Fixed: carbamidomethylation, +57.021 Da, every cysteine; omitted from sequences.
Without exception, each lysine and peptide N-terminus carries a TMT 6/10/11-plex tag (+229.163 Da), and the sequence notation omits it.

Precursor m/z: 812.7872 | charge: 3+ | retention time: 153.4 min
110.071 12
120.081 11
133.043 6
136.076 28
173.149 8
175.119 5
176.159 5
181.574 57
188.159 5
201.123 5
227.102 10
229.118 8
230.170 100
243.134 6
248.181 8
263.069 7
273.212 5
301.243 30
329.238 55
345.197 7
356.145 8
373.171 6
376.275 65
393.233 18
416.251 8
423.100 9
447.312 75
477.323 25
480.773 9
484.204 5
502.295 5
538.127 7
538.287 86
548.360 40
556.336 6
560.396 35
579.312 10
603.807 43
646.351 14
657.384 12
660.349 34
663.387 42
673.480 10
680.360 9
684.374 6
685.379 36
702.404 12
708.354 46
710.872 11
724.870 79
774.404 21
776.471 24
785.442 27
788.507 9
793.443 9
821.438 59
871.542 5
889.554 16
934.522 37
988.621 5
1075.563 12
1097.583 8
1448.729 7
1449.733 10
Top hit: DKEEDMLEVLLDATK
Estimated confidence: near certain
Competing matches: -
Mods: only the fixed ones
Calculated monoisotopic mass: 2435.3438 Da
Share of listed intensity explained: 46%
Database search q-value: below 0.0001
Organism: Mus musculus
Precursor neutral mass: 2435.340 Da
Residues whose order the peaks leave open: K2-E3
Peak identities: 230.170 (whole tag) | 345.197 (b(1)) | 376.275 (y(1)) | 416.251 (b(3)^2) | 477.323 (y(2)) | 480.773 (b(4)^2) | 538.287 (b(5)^2) | 548.360 (y(3)) | 603.807 (b(6)^2) | 660.349 (b(7)^2) | 663.387 (y(4)) | 724.870 (b(8)^2) | 774.404 (b(9)^2) | 776.471 (y(5)) | 871.542 (y(6)-H2O) | 889.554 (y(6)) | 988.621 (y(7)) | 1075.563 (b(5)) | 1448.729 (b(8)) | 1449.733 (b(8) M+1)

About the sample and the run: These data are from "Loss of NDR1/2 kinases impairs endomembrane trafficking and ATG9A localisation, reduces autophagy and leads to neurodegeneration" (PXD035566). The sample was prepared from Mus musculus. Recorded for this sample: strain: C57BL/6J background; material: hippocampus; time: postnatal day 20; extract: total proteome (phospho-enrichment flow-through), high-pH reversed-phase fraction; tmt mix: 5 control and 5 Ndr1/2 double knockout hippocampi; fraction: high-pH fraction 4. Proteolytic enzyme: trypsin. Spectra were acquired by HCD fragmentation; the instrument was Orbitrap Eclipse.